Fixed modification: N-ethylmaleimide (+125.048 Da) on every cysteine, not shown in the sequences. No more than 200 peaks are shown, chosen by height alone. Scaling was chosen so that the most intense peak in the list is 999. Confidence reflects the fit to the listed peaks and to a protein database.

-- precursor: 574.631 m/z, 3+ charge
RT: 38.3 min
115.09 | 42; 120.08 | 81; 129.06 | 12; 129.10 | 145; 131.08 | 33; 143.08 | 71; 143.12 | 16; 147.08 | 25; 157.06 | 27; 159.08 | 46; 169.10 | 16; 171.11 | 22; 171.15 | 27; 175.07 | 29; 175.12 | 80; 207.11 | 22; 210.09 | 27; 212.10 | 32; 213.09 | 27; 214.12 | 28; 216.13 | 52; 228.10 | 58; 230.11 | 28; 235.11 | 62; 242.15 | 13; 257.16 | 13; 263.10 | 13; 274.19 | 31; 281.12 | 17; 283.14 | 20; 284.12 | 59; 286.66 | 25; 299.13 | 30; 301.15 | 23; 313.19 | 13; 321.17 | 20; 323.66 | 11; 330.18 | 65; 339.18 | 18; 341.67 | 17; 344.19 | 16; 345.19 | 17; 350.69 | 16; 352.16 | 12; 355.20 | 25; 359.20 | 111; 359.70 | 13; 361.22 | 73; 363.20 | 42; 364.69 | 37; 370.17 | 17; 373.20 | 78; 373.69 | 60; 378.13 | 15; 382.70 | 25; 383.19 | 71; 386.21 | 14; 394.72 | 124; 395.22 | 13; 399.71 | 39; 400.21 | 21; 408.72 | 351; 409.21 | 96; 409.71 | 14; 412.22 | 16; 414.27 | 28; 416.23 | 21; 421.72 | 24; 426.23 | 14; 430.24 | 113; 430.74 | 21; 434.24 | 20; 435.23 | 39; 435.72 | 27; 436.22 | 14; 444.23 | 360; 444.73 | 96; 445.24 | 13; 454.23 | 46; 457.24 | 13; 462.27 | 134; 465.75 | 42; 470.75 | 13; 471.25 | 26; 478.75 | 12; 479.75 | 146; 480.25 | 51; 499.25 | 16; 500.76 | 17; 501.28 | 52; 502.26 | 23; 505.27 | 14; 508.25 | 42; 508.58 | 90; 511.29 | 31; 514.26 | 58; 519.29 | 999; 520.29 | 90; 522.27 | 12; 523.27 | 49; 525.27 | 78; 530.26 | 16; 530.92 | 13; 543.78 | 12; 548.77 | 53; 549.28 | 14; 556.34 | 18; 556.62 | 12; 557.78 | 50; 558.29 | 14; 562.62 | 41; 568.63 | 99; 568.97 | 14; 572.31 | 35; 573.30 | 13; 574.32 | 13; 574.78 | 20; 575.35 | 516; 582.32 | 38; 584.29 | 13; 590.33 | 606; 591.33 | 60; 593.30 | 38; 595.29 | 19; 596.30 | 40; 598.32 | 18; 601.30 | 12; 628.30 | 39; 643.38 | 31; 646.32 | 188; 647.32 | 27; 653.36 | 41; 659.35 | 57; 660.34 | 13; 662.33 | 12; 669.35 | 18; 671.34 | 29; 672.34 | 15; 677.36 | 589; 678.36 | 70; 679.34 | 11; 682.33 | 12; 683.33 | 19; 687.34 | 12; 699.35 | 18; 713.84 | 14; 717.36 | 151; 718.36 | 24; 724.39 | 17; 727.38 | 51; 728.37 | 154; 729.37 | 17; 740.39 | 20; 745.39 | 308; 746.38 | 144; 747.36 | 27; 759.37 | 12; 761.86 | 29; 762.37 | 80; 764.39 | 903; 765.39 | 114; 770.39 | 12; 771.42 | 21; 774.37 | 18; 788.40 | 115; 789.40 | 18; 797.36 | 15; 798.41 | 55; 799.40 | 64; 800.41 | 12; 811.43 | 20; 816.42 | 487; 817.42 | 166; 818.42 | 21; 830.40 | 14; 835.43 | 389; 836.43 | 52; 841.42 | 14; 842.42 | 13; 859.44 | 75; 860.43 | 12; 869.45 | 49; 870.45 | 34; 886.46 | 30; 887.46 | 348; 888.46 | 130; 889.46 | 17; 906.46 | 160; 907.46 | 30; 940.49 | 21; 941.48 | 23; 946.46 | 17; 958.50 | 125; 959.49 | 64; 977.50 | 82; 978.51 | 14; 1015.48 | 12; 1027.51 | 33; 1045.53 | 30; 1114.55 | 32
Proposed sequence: FSKPDAVAAASSAGTSVR
Confidence in the match: 0.99
Chemical formula: C73H120N22O26; Monoisotopic mass: 1720.8744 Da; Bond coverage: 14 of 17; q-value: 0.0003; Stretches of unproven order: F1-S2, P4-A6
Labelled peaks: int(AA-CO) 115.09, imm(F) 120.08, int(AG) 129.06, int(AS-CO) 131.08, int(AA) 143.08, int(AV-CO) 143.12, int(SS-CO) 147.08, int(SS-H2O) 157.06, int(AS) 159.08, int(AV) 171.11, int(SS) 175.07, y1 175.12, a2 207.11, int(AAS-H2O) 212.10, int(PD) 213.09, int(AAA) 214.12, int(SK) 216.13, int(AAS) 230.11, b2 235.11, int(AVA) 242.15, y2-NH3 257.16, y2 274.19, int(PDA) 284.12, y6-H2O++ 286.66, int(AAAS) 301.15, int(SKP) 313.19, b6++ 323.66, y7-H2O++ 330.18, y7++ 339.18, y3-NH3 344.19, y3 361.22, b3 363.20, b7-NH3++ 364.69, b7++ 373.20, y8-H2O++ 373.69, y8++ 382.70, int(PDAV) 383.19, b8-H2O++ 399.71, b8-NH3++ 400.21, b8++ 408.72, b8++ 13C 409.21, b8++ 13C2 409.71, int(KPDA) 412.22, b9-H2O++ 435.23, b9-H2O++ 13C 435.72, b9++ 444.23, b9++ 13C 444.73, b9++ 13C2 445.24, int(PDAVA) 454.23, y4 462.27, b10-H2O++ 470.75, b10++ 479.75, b10++ 13C 480.25, y5-H2O 501.28, y5-NH3 502.26, b11-H2O++ 514.26, y5 519.29, y5 13C 520.29, b11++ 523.27, int(PDAVAA) 525.27, b12-H2O++ 557.78, precursor-H2O+++ 568.63, precursor-H2O+++ 13C 568.97, y6-H2O 572.31, y6 590.33, y6 13C 591.33, b13-H2O++ 593.30, b6-H2O 628.30, b6 646.32, b6 13C 647.32, y7-H2O 659.35, y15-H2O++ 671.34, y7 677.36, y7 13C 678.36, b7-H2O 727.38, b7 745.39, y8-H2O 746.38, y8-NH3 747.36, y8 764.39, y8 13C 765.39, b8-H2O 798.41, b8-NH3 799.40, b8-NH3 13C 800.41, b8 816.42, y9 835.43, y9 13C 836.43, b9-H2O 869.45, b9-H2O 13C 870.45, b9 887.46, b9 13C 888.46, b9 13C2 889.46, y10 906.46, y10 13C 907.46, b10-H2O 940.49, b10-NH3 941.48, b10 958.50, b10 13C 959.49, y11 977.50, y11 13C 978.51, b11-H2O 1027.51, b11 1045.53, b12-H2O 1114.55
Probable co-eluting peptide: DFDQSAAPAVK/2 at m/z 574.78, with b2 263.10, b3 378.13, y4 414.27, y6 556.34, y7 643.38, y9 886.46

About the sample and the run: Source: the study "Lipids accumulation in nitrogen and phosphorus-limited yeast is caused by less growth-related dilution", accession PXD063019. The study's record names Yarrowia lipolytica and Rhodotorula toruloides. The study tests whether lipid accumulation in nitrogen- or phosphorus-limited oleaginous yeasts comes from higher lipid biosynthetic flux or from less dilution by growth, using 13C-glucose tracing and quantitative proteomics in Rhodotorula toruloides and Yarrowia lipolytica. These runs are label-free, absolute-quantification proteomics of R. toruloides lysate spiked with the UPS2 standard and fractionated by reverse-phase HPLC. The sample: strain: IFO0880; material: cells; method: label-free data-dependent acquisition, Orbitrap Fusion Lumos. Cleavage enzyme: trypsin. The fragmentation method was HCD.